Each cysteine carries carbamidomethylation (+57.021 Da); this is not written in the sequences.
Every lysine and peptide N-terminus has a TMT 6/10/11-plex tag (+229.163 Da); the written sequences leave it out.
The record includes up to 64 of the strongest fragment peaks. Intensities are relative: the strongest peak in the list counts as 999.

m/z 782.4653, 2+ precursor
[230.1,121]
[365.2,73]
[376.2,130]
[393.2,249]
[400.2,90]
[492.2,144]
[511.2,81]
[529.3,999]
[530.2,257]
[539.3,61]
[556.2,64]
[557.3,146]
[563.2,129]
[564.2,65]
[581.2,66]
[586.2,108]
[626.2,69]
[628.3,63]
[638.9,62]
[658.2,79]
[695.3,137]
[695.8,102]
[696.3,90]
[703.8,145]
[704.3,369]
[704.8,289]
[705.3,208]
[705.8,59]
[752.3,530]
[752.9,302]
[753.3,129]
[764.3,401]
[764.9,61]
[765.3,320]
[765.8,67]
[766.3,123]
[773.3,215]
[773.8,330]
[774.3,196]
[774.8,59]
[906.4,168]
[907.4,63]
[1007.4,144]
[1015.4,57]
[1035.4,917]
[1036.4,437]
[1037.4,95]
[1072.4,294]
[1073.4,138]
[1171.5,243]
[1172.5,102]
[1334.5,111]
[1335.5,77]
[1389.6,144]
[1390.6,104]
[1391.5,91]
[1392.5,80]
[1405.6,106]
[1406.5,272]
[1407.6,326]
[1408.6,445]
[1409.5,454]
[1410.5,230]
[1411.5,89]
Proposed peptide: YVGKEPSGLR [99%]
Elemental formula: C65[13C]8H120N16[15N]2O19; Theoretical neutral mass: 1562.9186 Da; Precursor mass error: -1.6 ppm; Neutral mass: 1562.916 Da
What each peak is: a1 365.2, b1 393.2, b2 492.2, y5-H2O 511.2, y5 529.3, y5 M+1 530.2, y9 2+ 586.2, b8 2+ 638.9, y6 658.2, b9 2+ 695.3, p-H2O 2+ 773.8, b4 906.4, b4 M+1 907.4, y7 1015.4, b5 1035.4, b5 M+1 1036.4, y8 1072.4, y8 M+1 1073.4, y9 1171.5, y9 M+1 1172.5, b9 1389.6, b9 M+1 1390.6

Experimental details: The study covers Homo sapiens and Bos taurus. Sample details: strain: MM.1S; material: cells. Enzyme: trypsin. Spectra were recorded on Orbitrap Fusion Lumos using CID fragmentation. Low-resolution MS/MS; allow 0.5 m/z on fragment masses.